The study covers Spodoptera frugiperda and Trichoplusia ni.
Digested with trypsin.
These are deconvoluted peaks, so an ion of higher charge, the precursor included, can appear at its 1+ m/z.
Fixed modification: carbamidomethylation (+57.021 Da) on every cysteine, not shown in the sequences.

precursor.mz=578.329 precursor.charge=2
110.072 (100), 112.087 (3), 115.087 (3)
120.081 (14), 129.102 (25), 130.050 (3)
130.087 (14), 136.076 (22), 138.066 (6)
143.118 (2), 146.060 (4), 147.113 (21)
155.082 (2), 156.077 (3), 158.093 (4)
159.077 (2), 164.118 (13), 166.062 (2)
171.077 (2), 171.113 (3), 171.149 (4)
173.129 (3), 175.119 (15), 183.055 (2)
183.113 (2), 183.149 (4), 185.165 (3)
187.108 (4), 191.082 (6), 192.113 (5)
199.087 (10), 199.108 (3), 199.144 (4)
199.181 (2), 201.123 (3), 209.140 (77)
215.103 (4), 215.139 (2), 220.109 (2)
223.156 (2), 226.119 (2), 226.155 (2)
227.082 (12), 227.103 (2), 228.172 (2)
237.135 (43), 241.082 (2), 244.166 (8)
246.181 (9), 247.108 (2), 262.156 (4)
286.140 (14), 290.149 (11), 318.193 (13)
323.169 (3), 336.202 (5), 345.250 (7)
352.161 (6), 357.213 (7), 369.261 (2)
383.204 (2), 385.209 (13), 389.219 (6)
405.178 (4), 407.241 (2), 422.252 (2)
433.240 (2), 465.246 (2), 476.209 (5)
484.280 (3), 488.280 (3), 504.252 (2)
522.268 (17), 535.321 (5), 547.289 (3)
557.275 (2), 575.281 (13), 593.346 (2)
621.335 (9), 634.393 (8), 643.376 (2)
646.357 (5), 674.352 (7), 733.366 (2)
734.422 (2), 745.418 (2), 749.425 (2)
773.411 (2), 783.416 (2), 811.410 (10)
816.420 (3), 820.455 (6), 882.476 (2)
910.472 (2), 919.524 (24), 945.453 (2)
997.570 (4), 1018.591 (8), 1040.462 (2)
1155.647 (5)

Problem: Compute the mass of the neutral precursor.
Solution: Computed: 1154.643 Da. Method: (m/z − 1.00728) × 2.

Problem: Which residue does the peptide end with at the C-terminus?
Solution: K, lysine.

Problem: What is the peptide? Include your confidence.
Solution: HVVADVW[+3.9949]VVK
Probability correct: 90%

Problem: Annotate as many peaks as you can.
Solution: 110.072 imm. H; 129.102 y1-H2O; 130.087 y1-NH3; 143.118 int VA-CO; 147.113 y1; 171.113 int VA; 171.149 int VV-CO; 187.108 int DV-CO; 199.144 int VV; 209.140 a2; 215.103 int DV; 228.172 y2-H2O; 237.135 b2; 246.181 y2; 262.156 int VW[+3.9949]-CO; 286.140 int VAD; 290.149 int VW[+3.9949]; 318.193 b3-H2O; 336.202 b3; 345.250 y3; 385.209 int VVAD; 389.219 int VW[+3.9949]V; 405.178 int DVW[+3.9949]; 407.241 b4; 504.252 b5-H2O; 522.268 b5; 535.321 y4; 621.335 b6; 634.393 y5; 749.425 y6; 783.416 a7; 811.410 b7; 820.455 y7; 910.472 b8; 919.524 y8; 1018.591 y9; 1155.647 prec

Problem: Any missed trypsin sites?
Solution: Count: 0.

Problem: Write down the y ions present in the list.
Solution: y1, y2, y3, y4, y5, y6, y7, y8 and y9.

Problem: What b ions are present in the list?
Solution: b2, b3, b4, b5, b6, b7 and b8.

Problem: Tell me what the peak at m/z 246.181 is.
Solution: The annotation at m/z 246.181 is y2, which stands for the last 2 residues (VK), charge 1+.